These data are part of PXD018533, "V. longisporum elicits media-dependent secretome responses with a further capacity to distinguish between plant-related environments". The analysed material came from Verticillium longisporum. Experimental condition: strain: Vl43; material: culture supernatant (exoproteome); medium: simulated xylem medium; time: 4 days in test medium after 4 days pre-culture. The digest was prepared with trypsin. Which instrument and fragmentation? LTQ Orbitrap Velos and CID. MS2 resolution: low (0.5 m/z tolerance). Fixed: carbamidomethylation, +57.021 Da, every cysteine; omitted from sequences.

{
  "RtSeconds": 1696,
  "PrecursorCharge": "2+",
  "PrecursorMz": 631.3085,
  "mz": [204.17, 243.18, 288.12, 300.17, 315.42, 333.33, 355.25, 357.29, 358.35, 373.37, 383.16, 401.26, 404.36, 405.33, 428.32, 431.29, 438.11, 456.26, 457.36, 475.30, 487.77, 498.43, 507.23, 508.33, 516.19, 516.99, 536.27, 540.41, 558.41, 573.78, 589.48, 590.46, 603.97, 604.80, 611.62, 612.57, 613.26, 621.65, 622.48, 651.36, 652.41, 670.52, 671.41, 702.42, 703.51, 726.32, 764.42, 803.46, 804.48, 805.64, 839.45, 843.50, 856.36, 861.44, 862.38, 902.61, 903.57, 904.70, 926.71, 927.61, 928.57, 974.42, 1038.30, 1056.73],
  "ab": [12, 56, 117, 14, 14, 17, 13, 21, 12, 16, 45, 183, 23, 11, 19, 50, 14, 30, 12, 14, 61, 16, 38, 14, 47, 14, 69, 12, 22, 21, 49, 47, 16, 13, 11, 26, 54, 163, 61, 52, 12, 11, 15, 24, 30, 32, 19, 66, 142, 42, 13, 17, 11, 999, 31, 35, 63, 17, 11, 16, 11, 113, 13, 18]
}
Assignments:
b3	288.12
b4	401.26
y8(2+)	431.29
y9(2+)	487.77
y5	536.27
y6	651.36
y6 13C	652.41
b7	726.32
y8	861.44
y8 13C	862.38
y9	974.42
Call: TGELPLDCGTAK (90%)
Molecular formula: C52H88N14O20S; Error: +0.4 ppm; Intensity explained: 53%; Measured neutral mass: 1260.602 Da